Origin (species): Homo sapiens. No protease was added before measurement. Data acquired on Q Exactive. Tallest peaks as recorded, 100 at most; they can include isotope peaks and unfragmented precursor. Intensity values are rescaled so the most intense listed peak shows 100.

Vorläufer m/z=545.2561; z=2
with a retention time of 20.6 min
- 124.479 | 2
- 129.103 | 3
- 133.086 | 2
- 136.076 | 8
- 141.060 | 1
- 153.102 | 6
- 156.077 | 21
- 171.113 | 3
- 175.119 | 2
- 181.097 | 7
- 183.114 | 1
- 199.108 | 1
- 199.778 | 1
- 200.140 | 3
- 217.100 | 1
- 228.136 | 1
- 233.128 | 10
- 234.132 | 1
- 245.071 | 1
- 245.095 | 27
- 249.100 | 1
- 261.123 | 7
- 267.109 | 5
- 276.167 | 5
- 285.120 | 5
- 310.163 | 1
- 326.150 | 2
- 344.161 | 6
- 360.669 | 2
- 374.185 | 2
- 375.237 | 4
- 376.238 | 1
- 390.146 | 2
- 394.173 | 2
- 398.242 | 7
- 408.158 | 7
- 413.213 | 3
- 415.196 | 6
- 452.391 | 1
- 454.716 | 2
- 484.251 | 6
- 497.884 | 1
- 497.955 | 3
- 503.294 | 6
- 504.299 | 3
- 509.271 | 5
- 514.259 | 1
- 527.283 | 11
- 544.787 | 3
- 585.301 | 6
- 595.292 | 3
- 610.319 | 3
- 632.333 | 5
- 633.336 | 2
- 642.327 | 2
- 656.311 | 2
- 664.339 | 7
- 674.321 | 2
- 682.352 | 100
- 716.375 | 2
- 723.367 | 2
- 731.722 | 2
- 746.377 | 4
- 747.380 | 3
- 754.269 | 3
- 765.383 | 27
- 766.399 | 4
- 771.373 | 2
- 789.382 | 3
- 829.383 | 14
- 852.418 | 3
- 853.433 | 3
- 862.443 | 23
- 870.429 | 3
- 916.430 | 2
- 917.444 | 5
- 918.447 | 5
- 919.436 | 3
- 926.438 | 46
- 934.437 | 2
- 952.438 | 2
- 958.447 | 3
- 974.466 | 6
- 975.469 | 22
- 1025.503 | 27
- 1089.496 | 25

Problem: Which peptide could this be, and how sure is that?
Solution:
  YPM[+15.9949]PTAKEH (very strong)

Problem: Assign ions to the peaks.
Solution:
- y1, 156.08
- y2, 285.12
- y3, 413.21
- y4, 484.25
- y5, 585.30
- y6, 682.35
- y7, 829.38
- y7²⁺, 415.20
- y8, 926.44
- b2, 261.12
- b3, 408.16
- b8, 934.44
- y2-H2O, 267.11
- y6-H2O, 664.34
- y7-CH4SO, 765.38
- y8-CH4SO, 862.44
- y8-H2O²⁺, 454.72
- b3-CH4SO, 344.16
- b3-H2O, 390.15
- b8-CH4SO, 870.43
- b8-H2O, 916.43
- a2, 233.13
- precursor, 1089.50
- int PT-CO, 171.11
- int PT-H2O, 181.10
- int PT, 199.11
- int AK, 200.14
- int PM[+15.9949]-CO, 217.10
- int PM[+15.9949], 245.10
- int PTAK, 398.24
- int PTAKE, 527.28
- int PM[+15.9949]PTAK, 642.33
- imm Y, 136.08
- a2 13C, 234.13

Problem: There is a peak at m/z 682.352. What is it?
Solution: Peak at m/z 682.352, assigned y6: the last 6 residues (PTAKEH), charge 1+.

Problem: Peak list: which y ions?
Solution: y1, y2, y3, y4, y5, y6, y7 and y8.